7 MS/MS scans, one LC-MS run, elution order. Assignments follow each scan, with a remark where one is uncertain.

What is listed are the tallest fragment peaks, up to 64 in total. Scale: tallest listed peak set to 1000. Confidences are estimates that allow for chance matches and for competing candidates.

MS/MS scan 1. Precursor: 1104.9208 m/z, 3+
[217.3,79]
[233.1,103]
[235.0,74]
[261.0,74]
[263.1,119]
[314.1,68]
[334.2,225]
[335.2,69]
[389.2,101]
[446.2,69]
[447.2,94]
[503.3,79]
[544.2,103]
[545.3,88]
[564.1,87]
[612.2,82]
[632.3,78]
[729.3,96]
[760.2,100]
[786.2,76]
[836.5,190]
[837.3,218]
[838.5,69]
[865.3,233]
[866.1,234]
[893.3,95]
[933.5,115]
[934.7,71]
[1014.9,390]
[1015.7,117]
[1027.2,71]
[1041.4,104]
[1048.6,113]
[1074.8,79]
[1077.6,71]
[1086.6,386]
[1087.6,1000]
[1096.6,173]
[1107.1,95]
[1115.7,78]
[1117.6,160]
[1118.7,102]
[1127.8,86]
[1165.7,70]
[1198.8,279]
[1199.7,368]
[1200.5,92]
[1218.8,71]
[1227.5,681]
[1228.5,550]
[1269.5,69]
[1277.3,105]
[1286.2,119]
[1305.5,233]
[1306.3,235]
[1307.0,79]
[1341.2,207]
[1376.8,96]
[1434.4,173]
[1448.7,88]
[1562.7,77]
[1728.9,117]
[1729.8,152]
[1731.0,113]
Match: VYAINAAGVGPASLPSDPATARDPIAPPGPPFPK picked at isotope +1
Estimated confidence: unlikely
Alternatives: -
Explained peaks:
[217.3,79] "none"
[233.1,103] "none"
[235.0,74] "a2"
[261.0,74] "none"
[263.1,119] "b2"
[314.1,68] "none"
[334.2,225] "b3"
[335.2,69] "none"
[389.2,101] "none"
[446.2,69] "none"
[447.2,94] "b4"
[503.3,79] "none"
[544.2,103] "b5-NH3"
[545.3,88] "none"
[564.1,87] "none"
[612.2,82] "none"
[632.3,78] "b6"
[729.3,96] "none"
[760.2,100] "none"
[786.2,76] "none"
[836.5,190] "y8"
[837.3,218] "none"
[838.5,69] "none"
[865.3,233] "y17++"
[866.1,234] "none"
[893.3,95] "none"
[933.5,115] "none"
[934.7,71] "none"
[1014.9,390] "y20++"
[1015.7,117] "none"
[1027.2,71] "none"
[1041.4,104] "none"
[1048.6,113] "none"
[1074.8,79] "none"
[1077.6,71] "none"
[1086.6,386] "none"
[1087.6,1000] "none"
[1096.6,173] "none"
[1107.1,95] "none"
[1115.7,78] "none"
[1117.6,160] "y11"
[1118.7,102] "y11 isotope"
[1127.8,86] "none"
[1165.7,70] "none"
[1198.8,279] "y24++"
[1199.7,368] "none"
[1200.5,92] "none"
[1218.8,71] "none"
[1227.5,681] "y25++"
[1228.5,550] "none"
[1269.5,69] "none"
[1277.3,105] "none"
[1286.2,119] "none"
[1305.5,233] "y27++"
[1306.3,235] "none"
[1307.0,79] "none"
[1341.2,207] "none"
[1376.8,96] "none"
[1434.4,173] "none"
[1448.7,88] "none"
[1562.7,77] "none"
[1728.9,117] "y17"
[1729.8,152] "y17 isotope"
[1731.0,113] "none"

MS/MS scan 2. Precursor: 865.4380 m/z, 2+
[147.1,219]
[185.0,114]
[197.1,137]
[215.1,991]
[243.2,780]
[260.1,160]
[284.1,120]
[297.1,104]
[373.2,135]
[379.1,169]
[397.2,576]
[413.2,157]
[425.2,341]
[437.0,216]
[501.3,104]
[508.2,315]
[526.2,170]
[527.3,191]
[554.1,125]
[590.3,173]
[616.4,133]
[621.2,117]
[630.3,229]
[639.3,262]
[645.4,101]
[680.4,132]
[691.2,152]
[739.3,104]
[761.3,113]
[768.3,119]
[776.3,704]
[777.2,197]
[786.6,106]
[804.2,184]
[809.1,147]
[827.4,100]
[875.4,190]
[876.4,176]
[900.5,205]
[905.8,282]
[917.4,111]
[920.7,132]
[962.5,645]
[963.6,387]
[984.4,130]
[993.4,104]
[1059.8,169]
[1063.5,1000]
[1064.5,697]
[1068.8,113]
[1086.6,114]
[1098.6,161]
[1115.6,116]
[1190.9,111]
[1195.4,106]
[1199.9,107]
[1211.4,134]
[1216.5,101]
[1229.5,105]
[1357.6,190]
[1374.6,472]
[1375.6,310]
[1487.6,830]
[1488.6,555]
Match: LELD[-18.0106]DVTSNMEQIIK
Estimated confidence: possible
Alternatives: LELDD[-18.0106]VTSNMEQIIK, unlikely
Explained peaks (first sequence):
[147.1,219] "y1"
[185.0,114] "none"
[197.1,137] "none"
[215.1,991] "a2"
[243.2,780] "b2"
[260.1,160] "y2"
[284.1,120] "none"
[297.1,104] "none"
[373.2,135] "y3"
[379.1,169] "none"
[397.2,576] "none"
[413.2,157] "none"
[425.2,341] "a4"
[437.0,216] "none"
[501.3,104] "y4"
[508.2,315] "none"
[526.2,170] "none"
[527.3,191] "none"
[554.1,125] "none"
[590.3,173] "none"
[616.4,133] "none"
[621.2,117] "none"
[630.3,229] "y5"
[639.3,262] "a6 or y11++"
[645.4,101] "none"
[680.4,132] "none"
[691.2,152] "none"
[739.3,104] "none"
[761.3,113] "y6"
[768.3,119] "b7"
[776.3,704] "none"
[777.2,197] "none"
[786.6,106] "none"
[804.2,184] "none"
[809.1,147] "y14++"
[827.4,100] "a8"
[875.4,190] "y7"
[876.4,176] "none"
[900.5,205] "none"
[905.8,282] "none"
[917.4,111] "none"
[920.7,132] "none"
[962.5,645] "y8"
[963.6,387] "y8 isotope"
[984.4,130] "none"
[993.4,104] "none"
[1059.8,169] "none"
[1063.5,1000] "y9"
[1064.5,697] "y9 isotope"
[1068.8,113] "none"
[1086.6,114] "none"
[1098.6,161] "none"
[1115.6,116] "none"
[1190.9,111] "none"
[1195.4,106] "none"
[1199.9,107] "none"
[1211.4,134] "b11-H2O"
[1216.5,101] "none"
[1229.5,105] "b11"
[1357.6,190] "b12"
[1374.6,472] "y12"
[1375.6,310] "y12 isotope"
[1487.6,830] "y13"
[1488.6,555] "y13 isotope"

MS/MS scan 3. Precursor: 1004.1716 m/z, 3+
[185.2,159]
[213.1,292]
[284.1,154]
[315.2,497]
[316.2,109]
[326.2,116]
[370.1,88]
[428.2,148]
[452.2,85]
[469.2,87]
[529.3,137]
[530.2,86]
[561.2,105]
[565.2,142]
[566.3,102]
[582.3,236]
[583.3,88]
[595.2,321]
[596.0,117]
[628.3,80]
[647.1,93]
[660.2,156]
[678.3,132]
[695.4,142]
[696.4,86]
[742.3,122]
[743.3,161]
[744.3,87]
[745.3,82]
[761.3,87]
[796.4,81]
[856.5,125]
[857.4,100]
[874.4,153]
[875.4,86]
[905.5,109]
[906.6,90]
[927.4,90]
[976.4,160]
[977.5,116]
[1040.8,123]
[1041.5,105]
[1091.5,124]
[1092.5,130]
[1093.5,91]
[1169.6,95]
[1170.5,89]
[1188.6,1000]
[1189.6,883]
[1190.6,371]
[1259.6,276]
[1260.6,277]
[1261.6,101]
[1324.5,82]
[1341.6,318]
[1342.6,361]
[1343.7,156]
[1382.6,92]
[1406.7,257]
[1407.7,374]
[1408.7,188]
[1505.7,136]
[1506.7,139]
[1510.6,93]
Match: LVIANALTEDEGDYVFAPDAYN[+0.9840]VTLPAK
Estimated confidence: possible
Alternatives: LVIANALTEDEGDYVFAPDAYNVTLPAK picked at isotope +1, unlikely
Explained peaks (first sequence):
[185.2,159] "a2"
[213.1,292] "b2"
[284.1,154] "none"
[315.2,497] "y3"
[316.2,109] "none"
[326.2,116] "b3"
[370.1,88] "none"
[428.2,148] "y4"
[452.2,85] "none"
[469.2,87] "none"
[529.3,137] "y5"
[530.2,86] "none"
[561.2,105] "none"
[565.2,142] "b6-NH3"
[566.3,102] "none"
[582.3,236] "b6"
[583.3,88] "b6 isotope"
[595.2,321] "y11++"
[596.0,117] "none"
[628.3,80] "y6"
[647.1,93] "none"
[660.2,156] "none"
[678.3,132] "none"
[695.4,142] "b7"
[696.4,86] "none"
[742.3,122] "none"
[743.3,161] "none"
[744.3,87] "none"
[745.3,82] "none"
[761.3,87] "none"
[796.4,81] "b8"
[856.5,125] "none"
[857.4,100] "none"
[874.4,153] "none"
[875.4,86] "none"
[905.5,109] "none"
[906.6,90] "none"
[927.4,90] "none"
[976.4,160] "none"
[977.5,116] "none"
[1040.8,123] "none"
[1041.5,105] "none"
[1091.5,124] "none"
[1092.5,130] "y10"
[1093.5,91] "y10 isotope"
[1169.6,95] "b11"
[1170.5,89] "b11 isotope"
[1188.6,1000] "none"
[1189.6,883] "y11"
[1190.6,371] "y11 isotope"
[1259.6,276] "none"
[1260.6,277] "y12"
[1261.6,101] "y12 isotope"
[1324.5,82] "b13-NH3"
[1341.6,318] "b13"
[1342.6,361] "none"
[1343.7,156] "none"
[1382.6,92] "none"
[1406.7,257] "none"
[1407.7,374] "y13"
[1408.7,188] "y13 isotope"
[1505.7,136] "none"
[1506.7,139] "y14"
[1510.6,93] "none"

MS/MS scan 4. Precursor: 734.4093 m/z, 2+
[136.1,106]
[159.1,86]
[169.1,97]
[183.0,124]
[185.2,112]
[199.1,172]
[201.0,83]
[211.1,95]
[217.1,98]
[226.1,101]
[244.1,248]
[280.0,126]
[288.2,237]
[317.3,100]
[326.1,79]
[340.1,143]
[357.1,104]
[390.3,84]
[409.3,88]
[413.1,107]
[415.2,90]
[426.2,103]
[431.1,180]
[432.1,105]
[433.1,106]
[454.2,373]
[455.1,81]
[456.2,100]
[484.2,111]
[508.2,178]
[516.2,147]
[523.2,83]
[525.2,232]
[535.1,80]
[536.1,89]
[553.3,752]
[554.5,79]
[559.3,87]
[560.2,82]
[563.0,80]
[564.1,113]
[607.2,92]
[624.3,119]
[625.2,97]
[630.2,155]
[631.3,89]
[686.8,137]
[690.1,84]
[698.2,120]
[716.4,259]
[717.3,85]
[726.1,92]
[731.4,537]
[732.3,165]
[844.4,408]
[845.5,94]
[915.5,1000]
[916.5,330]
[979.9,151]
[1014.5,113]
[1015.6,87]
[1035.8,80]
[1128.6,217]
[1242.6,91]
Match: E[-18.0106]VENVAITALEGLK
Estimated confidence: possible
Alternatives: EVE[-18.0106]NVAITALEGLK, possible
Explained peaks (first sequence):
[136.1,106] "none"
[159.1,86] "none"
[169.1,97] "none"
[183.0,124] "a2"
[185.2,112] "none"
[199.1,172] "none"
[201.0,83] "none"
[211.1,95] "b2"
[217.1,98] "none"
[226.1,101] "none"
[244.1,248] "none"
[280.0,126] "none"
[288.2,237] "none"
[317.3,100] "y3"
[326.1,79] "none"
[340.1,143] "b3"
[357.1,104] "none"
[390.3,84] "none"
[409.3,88] "none"
[413.1,107] "none"
[415.2,90] "none"
[426.2,103] "a4"
[431.1,180] "none"
[432.1,105] "none"
[433.1,106] "none"
[454.2,373] "b4"
[455.1,81] "b4 isotope"
[456.2,100] "none"
[484.2,111] "none"
[508.2,178] "none"
[516.2,147] "none"
[523.2,83] "none"
[525.2,232] "a5"
[535.1,80] "b5-H2O"
[536.1,89] "none"
[553.3,752] "b5"
[554.5,79] "none"
[559.3,87] "y5"
[560.2,82] "none"
[563.0,80] "none"
[564.1,113] "none"
[607.2,92] "b6-NH3"
[624.3,119] "b6"
[625.2,97] "none"
[630.2,155] "y6"
[631.3,89] "none"
[686.8,137] "none"
[690.1,84] "none"
[698.2,120] "none"
[716.4,259] "none"
[717.3,85] "none"
[726.1,92] "none"
[731.4,537] "y7"
[732.3,165] "y7 isotope"
[844.4,408] "y8"
[845.5,94] "y8 isotope"
[915.5,1000] "y9"
[916.5,330] "y9 isotope"
[979.9,151] "none"
[1014.5,113] "y10"
[1015.6,87] "y10 isotope"
[1035.8,80] "none"
[1128.6,217] "y11"
[1242.6,91] "none"

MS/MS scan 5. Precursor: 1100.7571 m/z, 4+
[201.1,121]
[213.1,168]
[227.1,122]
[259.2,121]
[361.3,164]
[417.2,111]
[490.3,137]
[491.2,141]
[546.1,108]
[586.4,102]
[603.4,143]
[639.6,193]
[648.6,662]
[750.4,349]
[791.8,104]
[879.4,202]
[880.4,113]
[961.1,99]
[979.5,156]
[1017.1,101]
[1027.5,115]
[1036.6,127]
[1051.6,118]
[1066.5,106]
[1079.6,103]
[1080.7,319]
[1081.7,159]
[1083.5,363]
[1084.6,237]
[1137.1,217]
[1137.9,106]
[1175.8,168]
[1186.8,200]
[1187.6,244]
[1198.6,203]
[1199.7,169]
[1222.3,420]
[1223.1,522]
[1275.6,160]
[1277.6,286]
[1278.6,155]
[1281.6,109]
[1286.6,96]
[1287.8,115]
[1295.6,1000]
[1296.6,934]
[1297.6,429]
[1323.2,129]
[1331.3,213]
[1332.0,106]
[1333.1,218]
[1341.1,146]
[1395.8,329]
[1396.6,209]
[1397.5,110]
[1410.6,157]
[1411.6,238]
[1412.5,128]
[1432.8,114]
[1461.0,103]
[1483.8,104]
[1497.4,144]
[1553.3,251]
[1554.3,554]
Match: LKPESMYETWEDDMD[-18.0106]GIHIVAFAEEADPDGFEFLETLK
Estimated confidence: unlikely
Alternatives: LKPESMYETWEDD[-18.0106]MDGIHIVAFAEEADPDGFEFLETLK, unlikely; LKPESMYETWED[-18.0106]DMDGIHIVAFAEEADPDGFEFLETLK, unlikely
Explained peaks (first sequence):
[201.1,121] "none"
[213.1,168] "none"
[227.1,122] "none"
[259.2,121] "none"
[361.3,164] "y3"
[417.2,111] "none"
[490.3,137] "y4"
[491.2,141] "none"
[546.1,108] "none"
[586.4,102] "none"
[603.4,143] "y5"
[639.6,193] "none"
[648.6,662] "y11++"
[750.4,349] "y6"
[791.8,104] "none"
[879.4,202] "y7"
[880.4,113] "y7 isotope"
[961.1,99] "none"
[979.5,156] "y17++"
[1017.1,101] "none"
[1027.5,115] "none"
[1036.6,127] "none"
[1051.6,118] "none"
[1066.5,106] "none"
[1079.6,103] "b9"
[1080.7,319] "b18++"
[1081.7,159] "none"
[1083.5,363] "y9"
[1084.6,237] "y9 isotope"
[1137.1,217] "b19++"
[1137.9,106] "none"
[1175.8,168] "none"
[1186.8,200] "b20++"
[1187.6,244] "none"
[1198.6,203] "y10"
[1199.7,169] "y10 isotope"
[1222.3,420] "b21++"
[1223.1,522] "none"
[1275.6,160] "none"
[1277.6,286] "y11-H2O"
[1278.6,155] "none"
[1281.6,109] "none"
[1286.6,96] "b22-H2O++"
[1287.8,115] "none"
[1295.6,1000] "y11"
[1296.6,934] "y11 isotope"
[1297.6,429] "none"
[1323.2,129] "y24++"
[1331.3,213] "b23++"
[1332.0,106] "none"
[1333.1,218] "none"
[1341.1,146] "none"
[1395.8,329] "b24++"
[1396.6,209] "none"
[1397.5,110] "none"
[1410.6,157] "y12"
[1411.6,238] "none"
[1412.5,128] "none"
[1432.8,114] "none"
[1461.0,103] "none"
[1483.8,104] "none"
[1497.4,144] "none"
[1553.3,251] "b27++"
[1554.3,554] "none"

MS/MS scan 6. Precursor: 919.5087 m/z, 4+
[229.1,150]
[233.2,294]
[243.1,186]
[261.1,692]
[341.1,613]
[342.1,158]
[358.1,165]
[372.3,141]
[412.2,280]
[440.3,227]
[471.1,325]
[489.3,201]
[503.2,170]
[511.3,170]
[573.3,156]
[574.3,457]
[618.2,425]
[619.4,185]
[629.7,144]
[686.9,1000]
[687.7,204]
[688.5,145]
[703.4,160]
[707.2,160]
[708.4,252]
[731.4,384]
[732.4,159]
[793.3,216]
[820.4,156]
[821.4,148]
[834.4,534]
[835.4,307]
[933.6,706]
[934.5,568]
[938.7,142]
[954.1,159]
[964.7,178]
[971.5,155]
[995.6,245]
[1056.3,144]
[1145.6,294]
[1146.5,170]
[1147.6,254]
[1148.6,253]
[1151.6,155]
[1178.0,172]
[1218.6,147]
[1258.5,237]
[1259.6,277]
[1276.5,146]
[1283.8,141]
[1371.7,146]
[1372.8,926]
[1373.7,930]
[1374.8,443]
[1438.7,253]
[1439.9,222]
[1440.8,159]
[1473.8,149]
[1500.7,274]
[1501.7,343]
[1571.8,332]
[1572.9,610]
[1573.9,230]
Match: LFVEEIPVEIIRPPQDILEAPGADVVFLAELNK picked at isotope +1
Estimated confidence: likely
Alternatives: -
Explained peaks:
[229.1,150] "none"
[233.2,294] "a2"
[243.1,186] "b2-H2O or y2-H2O"
[261.1,692] "y2 or b2"
[341.1,613] "none"
[342.1,158] "none"
[358.1,165] "none"
[372.3,141] "none"
[412.2,280] "none"
[440.3,227] "none"
[471.1,325] "b4-H2O"
[489.3,201] "b4"
[503.2,170] "y4"
[511.3,170] "none"
[573.3,156] "none"
[574.3,457] "y5"
[618.2,425] "b5"
[619.4,185] "none"
[629.7,144] "none"
[686.9,1000] "y13++"
[687.7,204] "none"
[688.5,145] "none"
[703.4,160] "a6"
[707.2,160] "none"
[708.4,252] "none"
[731.4,384] "b6"
[732.4,159] "b6 isotope"
[793.3,216] "none"
[820.4,156] "none"
[821.4,148] "none"
[834.4,534] "y7"
[835.4,307] "y7 isotope"
[933.6,706] "y8"
[934.5,568] "none"
[938.7,142] "b16++"
[954.1,159] "none"
[964.7,178] "none"
[971.5,155] "none"
[995.6,245] "none"
[1056.3,144] "none"
[1145.6,294] "none"
[1146.5,170] "none"
[1147.6,254] "y10"
[1148.6,253] "none"
[1151.6,155] "b20++ or b10-H2O"
[1178.0,172] "none"
[1218.6,147] "y11"
[1258.5,237] "y12-NH3"
[1259.6,277] "none"
[1276.5,146] "none"
[1283.8,141] "none"
[1371.7,146] "b25++"
[1372.8,926] "y13"
[1373.7,930] "none"
[1374.8,443] "none"
[1438.7,253] "b12"
[1439.9,222] "b12 isotope"
[1440.8,159] "none"
[1473.8,149] "none"
[1500.7,274] "none"
[1501.7,343] "none"
[1571.8,332] "none"
[1572.9,610] "y15"
[1573.9,230] "y15 isotope"

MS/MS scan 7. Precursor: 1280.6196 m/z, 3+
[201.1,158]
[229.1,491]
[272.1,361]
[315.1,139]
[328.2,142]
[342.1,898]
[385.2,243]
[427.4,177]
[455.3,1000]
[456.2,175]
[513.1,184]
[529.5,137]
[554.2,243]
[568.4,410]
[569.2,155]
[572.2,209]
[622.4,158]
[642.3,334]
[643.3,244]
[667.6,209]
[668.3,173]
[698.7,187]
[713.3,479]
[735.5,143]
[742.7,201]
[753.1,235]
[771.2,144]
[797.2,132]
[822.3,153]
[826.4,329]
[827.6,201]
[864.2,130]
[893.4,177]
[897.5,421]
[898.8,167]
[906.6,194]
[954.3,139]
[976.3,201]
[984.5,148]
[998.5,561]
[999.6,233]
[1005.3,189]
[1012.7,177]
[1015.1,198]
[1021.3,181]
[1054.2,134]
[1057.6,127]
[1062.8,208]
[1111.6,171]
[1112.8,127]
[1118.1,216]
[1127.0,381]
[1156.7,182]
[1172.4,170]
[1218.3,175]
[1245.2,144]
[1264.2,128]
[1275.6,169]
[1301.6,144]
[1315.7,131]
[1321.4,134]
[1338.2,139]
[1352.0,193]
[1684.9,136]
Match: DLILLVNDTAAVAYDPTENEC[+305.0682]YLTALAEQIPR
Estimated confidence: probable
Alternatives: -
Explained peaks:
[201.1,158] "a2"
[229.1,491] "b2"
[272.1,361] "y2"
[315.1,139] "none"
[328.2,142] "none"
[342.1,898] "b3"
[385.2,243] "y3"
[427.4,177] "none"
[455.3,1000] "b4"
[456.2,175] "b4 isotope"
[513.1,184] "y4"
[529.5,137] "none"
[554.2,243] "none"
[568.4,410] "b5"
[569.2,155] "b5 isotope"
[572.2,209] "none"
[622.4,158] "none"
[642.3,334] "y5"
[643.3,244] "none"
[667.6,209] "none"
[668.3,173] "none"
[698.7,187] "none"
[713.3,479] "y6"
[735.5,143] "none"
[742.7,201] "none"
[753.1,235] "none"
[771.2,144] "none"
[797.2,132] "none"
[822.3,153] "none"
[826.4,329] "y7"
[827.6,201] "none"
[864.2,130] "none"
[893.4,177] "b17++"
[897.5,421] "y8"
[898.8,167] "none"
[906.6,194] "y13++"
[954.3,139] "none"
[976.3,201] "none"
[984.5,148] "none"
[998.5,561] "y9"
[999.6,233] "y9 isotope"
[1005.3,189] "none"
[1012.7,177] "none"
[1015.1,198] "b19++"
[1021.3,181] "none"
[1054.2,134] "none"
[1057.6,127] "none"
[1062.8,208] "none"
[1111.6,171] "y10"
[1112.8,127] "none"
[1118.1,216] "y17-H2O++"
[1127.0,381] "y17++"
[1156.7,182] "none"
[1172.4,170] "none"
[1218.3,175] "none"
[1245.2,144] "none"
[1264.2,128] "none"
[1275.6,169] "none"
[1301.6,144] "y20++"
[1315.7,131] "none"
[1321.4,134] "none"
[1338.2,139] "none"
[1352.0,193] "none"
[1684.9,136] "b16"

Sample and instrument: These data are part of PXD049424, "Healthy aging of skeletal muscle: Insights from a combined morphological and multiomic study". Derived from Homo sapiens. The sample: material: skeletal muscle biopsy; clinical group: healthy (no neuromuscular disorder); extract: whole tissue protein lysate, tryptic digest. The peptides come from proteins digested with trypsin. The spectra come from Orbitrap Fusion Lumos, and fragmentation was by HCD. Fragment m/z values are accurate only to about 0.5.